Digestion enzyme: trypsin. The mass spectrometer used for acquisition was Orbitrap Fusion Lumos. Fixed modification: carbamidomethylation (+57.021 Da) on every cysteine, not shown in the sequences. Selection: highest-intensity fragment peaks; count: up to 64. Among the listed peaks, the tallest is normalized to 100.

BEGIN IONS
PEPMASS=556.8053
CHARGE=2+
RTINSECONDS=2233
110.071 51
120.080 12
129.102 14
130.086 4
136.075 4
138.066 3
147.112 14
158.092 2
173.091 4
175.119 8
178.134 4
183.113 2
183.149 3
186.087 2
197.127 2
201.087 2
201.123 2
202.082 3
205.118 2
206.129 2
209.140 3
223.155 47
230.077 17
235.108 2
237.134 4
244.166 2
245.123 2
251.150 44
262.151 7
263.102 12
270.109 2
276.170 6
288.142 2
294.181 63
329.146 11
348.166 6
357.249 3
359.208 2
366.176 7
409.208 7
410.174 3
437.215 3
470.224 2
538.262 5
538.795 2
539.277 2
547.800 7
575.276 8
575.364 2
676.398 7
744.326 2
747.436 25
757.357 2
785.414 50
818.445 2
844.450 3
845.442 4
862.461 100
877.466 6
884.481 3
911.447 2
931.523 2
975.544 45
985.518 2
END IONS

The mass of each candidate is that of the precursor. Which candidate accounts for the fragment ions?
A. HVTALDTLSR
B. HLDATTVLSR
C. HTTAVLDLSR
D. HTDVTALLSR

The answer is HLDATTVLSR, option B. Matched b and y fragment ions: 4 for A, 10 for B, 3 for C and 3 for D.

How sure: confident, 99%
Peak identities: y1 at 175.119, y2 at 262.151, y6 at 676.398, y7 at 747.436, y8 at 862.461, y9 at 975.544, b2 at 251.150, b3 at 366.176, b4 at 437.215, b5 at 538.262, y1-NH3 at 158.092, y2-NH3 at 245.123, y8-H2O at 844.450, y8-NH3 at 845.442, b3-H2O at 348.166, a2 at 223.155, prec-H2O²⁺ at 547.800, internal-AT at 173.091, internal-TV-H2O at 183.113, internal-TV at 201.123, Imm-H at 110.071